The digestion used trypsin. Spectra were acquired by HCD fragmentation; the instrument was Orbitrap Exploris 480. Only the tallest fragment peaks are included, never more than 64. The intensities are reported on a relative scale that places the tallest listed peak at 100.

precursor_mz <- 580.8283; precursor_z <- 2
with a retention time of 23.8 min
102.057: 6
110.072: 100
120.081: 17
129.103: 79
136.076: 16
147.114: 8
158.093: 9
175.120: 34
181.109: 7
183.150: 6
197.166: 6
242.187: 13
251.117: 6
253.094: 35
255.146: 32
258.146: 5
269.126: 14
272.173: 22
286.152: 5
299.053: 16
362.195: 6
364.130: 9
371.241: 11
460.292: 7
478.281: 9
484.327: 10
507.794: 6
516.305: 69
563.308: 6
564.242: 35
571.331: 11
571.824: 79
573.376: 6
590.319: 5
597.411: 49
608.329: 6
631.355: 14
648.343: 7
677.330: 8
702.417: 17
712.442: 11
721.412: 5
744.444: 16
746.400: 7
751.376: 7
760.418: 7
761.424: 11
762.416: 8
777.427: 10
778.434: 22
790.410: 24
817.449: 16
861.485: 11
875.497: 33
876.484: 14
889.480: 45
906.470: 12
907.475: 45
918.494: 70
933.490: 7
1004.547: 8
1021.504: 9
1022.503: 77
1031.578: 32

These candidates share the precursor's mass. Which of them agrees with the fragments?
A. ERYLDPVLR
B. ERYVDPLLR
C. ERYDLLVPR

Answer C: ERYDLLVPR. Matching b and y ions: 7 for A, 5 for B and 13 for C.

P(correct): 99%
Labelled peaks:
m/z 102.057: a1
m/z 136.076: immonium Y
m/z 158.093: y1-NH3
m/z 175.120: y1
m/z 255.146: y2-NH3
m/z 269.126: b2-NH3
m/z 272.173: y2
m/z 286.152: b2
m/z 371.241: y3
m/z 484.327: y4
m/z 507.794: y8-NH3(2+)
m/z 516.305: y8(2+)
m/z 564.242: b4
m/z 571.824: p-H2O(2+)
m/z 597.411: y5
m/z 677.330: b5
m/z 712.442: y6
m/z 762.416: a6
m/z 790.410: b6
m/z 861.485: a7
m/z 875.497: y7
m/z 889.480: b7
Apparently also in the isolation window: KLTDEITALR (2+, m/z 580.34): b2 242.187, y4 460.292, y5 573.376, y6 702.417, y7 817.449, y8 918.494, y9 1031.578